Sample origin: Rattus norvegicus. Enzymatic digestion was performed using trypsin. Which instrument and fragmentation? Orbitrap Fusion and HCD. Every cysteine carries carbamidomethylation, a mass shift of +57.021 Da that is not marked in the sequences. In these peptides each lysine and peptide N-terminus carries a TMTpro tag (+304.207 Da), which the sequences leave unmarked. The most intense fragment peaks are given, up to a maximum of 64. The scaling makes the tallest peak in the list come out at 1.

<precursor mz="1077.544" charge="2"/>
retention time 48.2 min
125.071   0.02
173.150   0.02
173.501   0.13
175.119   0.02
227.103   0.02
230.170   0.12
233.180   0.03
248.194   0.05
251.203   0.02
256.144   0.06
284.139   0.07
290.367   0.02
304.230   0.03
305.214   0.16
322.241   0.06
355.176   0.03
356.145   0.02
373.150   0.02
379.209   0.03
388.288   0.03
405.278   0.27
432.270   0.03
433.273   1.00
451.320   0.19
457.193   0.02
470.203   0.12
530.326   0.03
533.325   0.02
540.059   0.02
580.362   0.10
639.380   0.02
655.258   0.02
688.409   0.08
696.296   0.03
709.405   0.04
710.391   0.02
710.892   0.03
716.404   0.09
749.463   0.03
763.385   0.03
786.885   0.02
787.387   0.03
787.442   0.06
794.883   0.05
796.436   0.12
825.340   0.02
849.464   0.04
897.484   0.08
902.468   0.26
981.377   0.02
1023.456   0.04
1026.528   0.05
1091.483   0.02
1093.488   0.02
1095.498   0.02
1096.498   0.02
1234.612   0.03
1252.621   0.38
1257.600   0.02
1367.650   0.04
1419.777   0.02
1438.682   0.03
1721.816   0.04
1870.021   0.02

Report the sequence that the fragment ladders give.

Taking the precursor at m/z 1077.544 with its charge of 2+, we get a neutral mass of 2153.073 Da.

From a start of water plus a proton (19.018), the y ions read from the C-terminal end:
y1 451.320: +432.302 = K(+304.21)
y2 580.362: +129.042 = E
y3 709.405: +129.043 = E
y4 796.436: +87.031 = S
y5 897.484: +101.048 = T
y6 1026.528: +129.044 = E
y8 1252.621: +226.093 = a gap consistent with E + P
y9 1367.650: +115.029 = D
y10 1438.682: +71.032 = A
y12 1721.816: +283.134 = a gap consistent with P + W
Going from the last y ion to the whole peptide (MH+): 432.26 = Q with the terminal +304.21

b series read N-terminus first; origin at a proton (1.007):
b1 433.273: +432.266 = Q with the terminal +304.21
b2 530.326: +97.053 = P
b3 716.404: +186.078 = W
b4 787.442: +71.038 = A
b5 902.468: +115.026 = D
b(n) 1257.600: +355.132 = a gap, left open

Together the steps give QPWAD(226.093 Da)ETSEEK, with each open stretch written as its mass.

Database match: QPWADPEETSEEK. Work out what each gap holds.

226.093 Da is PE, whose residues add up to 226.095.
The peptide's calculated mass is 2153.077 Da.

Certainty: firm
Peak identities: 451.320 = y(1) +K | 580.362 = y(2) +E | 709.405 = y(3) +E | 796.436 = y(4) +S | 897.484 = y(5) +T | 1026.528 = y(6) +E | 1252.621 = y(8) +PE | 1367.650 = y(9) +D | 1438.682 = y(10) +A | 1721.816 = y(12) +PW | 433.273 = b(1) +Q | 530.326 = b(2) +P | 716.404 = b(3) +W | 787.442 = b(4) +A | 902.468 = b(5) +D | 1257.600 = b(8) +PEE | 1234.612 = y(8)-H2O | 405.278 = a(1) | 688.409 = a(3) | 227.103 = internal-PE | 256.144 = internal-PW-CO | 284.139 = internal-PW | 355.176 = internal-PWA | 356.145 = internal-PEE | 373.150 = internal-WAD | 457.193 = internal-PEET | 470.203 = internal-PWAD | 696.296 = internal-PWADPE | 305.214 = intact tag